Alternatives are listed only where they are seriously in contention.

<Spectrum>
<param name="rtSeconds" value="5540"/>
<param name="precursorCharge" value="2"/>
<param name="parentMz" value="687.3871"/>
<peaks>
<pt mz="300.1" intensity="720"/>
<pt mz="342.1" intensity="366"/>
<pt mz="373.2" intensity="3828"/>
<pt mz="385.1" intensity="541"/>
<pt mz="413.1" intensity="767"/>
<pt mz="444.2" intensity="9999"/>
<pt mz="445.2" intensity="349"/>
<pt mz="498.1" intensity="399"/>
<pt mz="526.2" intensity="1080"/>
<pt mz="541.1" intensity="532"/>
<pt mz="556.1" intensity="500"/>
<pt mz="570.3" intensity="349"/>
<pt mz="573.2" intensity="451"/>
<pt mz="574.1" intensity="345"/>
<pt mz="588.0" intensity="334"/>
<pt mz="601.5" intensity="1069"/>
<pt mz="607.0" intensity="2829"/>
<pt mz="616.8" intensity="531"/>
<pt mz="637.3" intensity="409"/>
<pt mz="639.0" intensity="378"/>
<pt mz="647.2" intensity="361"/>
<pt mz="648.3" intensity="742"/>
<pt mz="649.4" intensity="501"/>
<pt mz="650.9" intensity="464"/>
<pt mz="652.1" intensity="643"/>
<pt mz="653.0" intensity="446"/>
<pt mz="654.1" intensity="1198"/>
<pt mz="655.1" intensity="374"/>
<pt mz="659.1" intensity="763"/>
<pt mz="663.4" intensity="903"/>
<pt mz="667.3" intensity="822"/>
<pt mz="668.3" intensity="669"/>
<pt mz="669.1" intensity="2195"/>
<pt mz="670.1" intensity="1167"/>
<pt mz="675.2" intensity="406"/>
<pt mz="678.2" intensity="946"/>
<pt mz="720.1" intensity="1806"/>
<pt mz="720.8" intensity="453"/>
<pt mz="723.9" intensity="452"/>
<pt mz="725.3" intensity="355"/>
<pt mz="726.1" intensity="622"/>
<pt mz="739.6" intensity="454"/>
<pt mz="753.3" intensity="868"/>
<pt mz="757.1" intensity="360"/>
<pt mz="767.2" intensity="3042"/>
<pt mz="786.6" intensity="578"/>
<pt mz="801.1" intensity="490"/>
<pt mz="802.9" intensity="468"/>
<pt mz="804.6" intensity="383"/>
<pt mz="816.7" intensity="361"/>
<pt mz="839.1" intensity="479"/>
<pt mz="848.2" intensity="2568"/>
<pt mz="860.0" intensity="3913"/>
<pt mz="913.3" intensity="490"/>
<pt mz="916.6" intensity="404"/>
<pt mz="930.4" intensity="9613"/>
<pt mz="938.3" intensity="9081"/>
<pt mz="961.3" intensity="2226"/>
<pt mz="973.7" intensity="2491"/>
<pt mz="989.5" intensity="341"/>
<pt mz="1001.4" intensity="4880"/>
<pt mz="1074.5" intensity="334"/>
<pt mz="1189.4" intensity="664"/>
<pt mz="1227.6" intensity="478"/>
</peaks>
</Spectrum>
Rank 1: ALDILQIYAPEK [99%]
Monoisotopic mass: 1372.7602 Da; Matched intensity: 56%; Cleavages seen: 9 of 11; Order not shown by the fragments: A1-L2, P10-E11
Explained peaks: 444.2 y4, 930.4 b8, 1001.4 b9, 373.2 y3, 767.2 b7, 607.0 y5, 848.2 y7, 961.3 y8, 720.1 y6, 654.1 b6, 526.2 b5, 678.2 precursor-H2O²⁺, 413.1 b4, 300.1 b3, 1189.4 y10, 385.1 a4, 1227.6 b11, 637.3 b6-NH3, 498.1 a5, 655.1 b6+i, 445.2 y4+i, 1074.5 y9

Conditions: The proteins were cleaved with trypsin. Instrument and fragmentation method: Orbitrap Fusion Lumos, CID. Fragment tolerance: 0.5 m/z.